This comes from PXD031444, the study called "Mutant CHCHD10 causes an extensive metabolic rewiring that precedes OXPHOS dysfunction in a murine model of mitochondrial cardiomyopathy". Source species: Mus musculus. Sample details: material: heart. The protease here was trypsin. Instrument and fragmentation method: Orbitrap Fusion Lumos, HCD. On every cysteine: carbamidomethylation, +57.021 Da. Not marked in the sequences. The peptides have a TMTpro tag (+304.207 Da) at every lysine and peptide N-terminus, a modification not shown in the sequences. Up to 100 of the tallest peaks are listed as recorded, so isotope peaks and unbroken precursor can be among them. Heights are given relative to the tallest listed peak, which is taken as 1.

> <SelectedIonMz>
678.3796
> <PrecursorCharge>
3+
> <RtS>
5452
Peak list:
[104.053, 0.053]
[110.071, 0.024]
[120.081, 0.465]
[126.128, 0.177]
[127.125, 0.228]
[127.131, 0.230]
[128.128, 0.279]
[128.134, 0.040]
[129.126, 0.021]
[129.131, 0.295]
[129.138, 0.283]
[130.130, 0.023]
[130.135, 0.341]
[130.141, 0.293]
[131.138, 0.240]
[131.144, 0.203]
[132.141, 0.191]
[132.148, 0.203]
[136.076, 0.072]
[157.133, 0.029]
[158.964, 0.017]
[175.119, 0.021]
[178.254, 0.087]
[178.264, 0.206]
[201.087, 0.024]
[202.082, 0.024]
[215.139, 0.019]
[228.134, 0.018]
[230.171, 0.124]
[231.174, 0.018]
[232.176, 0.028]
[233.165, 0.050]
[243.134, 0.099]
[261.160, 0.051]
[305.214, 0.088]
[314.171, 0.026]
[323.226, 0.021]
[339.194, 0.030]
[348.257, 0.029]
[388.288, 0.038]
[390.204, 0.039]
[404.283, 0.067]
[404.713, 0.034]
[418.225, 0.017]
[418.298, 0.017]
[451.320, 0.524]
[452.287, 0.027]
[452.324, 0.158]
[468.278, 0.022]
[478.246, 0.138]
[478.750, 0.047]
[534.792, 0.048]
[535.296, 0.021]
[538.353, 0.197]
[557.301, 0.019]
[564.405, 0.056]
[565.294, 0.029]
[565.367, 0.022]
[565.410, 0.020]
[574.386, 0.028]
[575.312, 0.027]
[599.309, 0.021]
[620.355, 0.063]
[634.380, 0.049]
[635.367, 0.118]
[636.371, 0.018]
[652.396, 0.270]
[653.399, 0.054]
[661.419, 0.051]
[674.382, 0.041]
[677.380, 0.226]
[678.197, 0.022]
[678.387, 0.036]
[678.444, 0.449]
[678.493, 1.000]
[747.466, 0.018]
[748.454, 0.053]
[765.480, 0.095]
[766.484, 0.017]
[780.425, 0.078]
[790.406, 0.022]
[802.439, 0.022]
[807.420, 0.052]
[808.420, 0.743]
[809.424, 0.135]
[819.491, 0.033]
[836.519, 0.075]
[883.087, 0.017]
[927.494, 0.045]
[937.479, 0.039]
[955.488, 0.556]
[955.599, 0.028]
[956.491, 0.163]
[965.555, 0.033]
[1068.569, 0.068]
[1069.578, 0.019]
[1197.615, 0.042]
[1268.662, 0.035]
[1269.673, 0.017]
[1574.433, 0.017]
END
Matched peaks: 451.320 is y1, 538.353 is y2, 652.396 is y3, 765.480 is y4, 836.519 is y5, 965.555 is y6, 404.283 is b1, 620.355 is b3, 808.420 is b5, 955.488 is b6, 1068.569 is b7, 1197.615 is b8, 1268.662 is b9, 634.380 is y3-H2O, 635.367 is y3-NH3, 747.466 is y4-H2O, 748.454 is y4-NH3, 819.491 is y5-NH3, 790.406 is b5-H2O, 937.479 is b6-H2O, 780.425 is a5, 927.494 is a6, 201.087 is internal EA, 202.082 is internal NS, 215.139 is internal LE-CO, 228.134 is internal LN, 233.165 is internal FL-CO, 243.134 is internal LE, 261.160 is internal FL, 314.171 is internal LEA, 390.204 is internal FLE, 104.053 is immonium M, 120.081 is immonium F, 305.214 is whole tag, 126.128 is reporter ion, 127.125 is reporter ion, 127.131 is reporter ion, 128.128 is reporter ion, 128.134 is reporter ion, 129.126 is reporter ion, 129.131 is reporter ion, 129.138 is reporter ion, 130.130 is reporter ion, 130.135 is reporter ion, 130.141 is reporter ion, 131.138 is reporter ion, 131.144 is reporter ion, 132.141 is reporter ion, 132.148 is reporter ion, 452.324 is y1 iso1, 636.371 is y3-NH3 iso1, 653.399 is y3 iso1, 766.484 is y4 iso1, 809.424 is b5 iso1, 956.491 is b6 iso1, 1069.578 is b7 iso1, 1269.673 is b9 iso1
Sequence: VTDGMFLEALNSK, secure
Modified residues: only the fixed ones; Calculated mass: 2032.1160 Da; Precursor mass error: +0.5 ppm; Matched intensity: 70%; Bond coverage: 10 of 12; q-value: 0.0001; Protein: Unconventional myosin-Id (Myo1d, Q5SYD0); Location: 466-478; Protein's organism: Mus musculus; Measured neutral mass: 2032.117 Da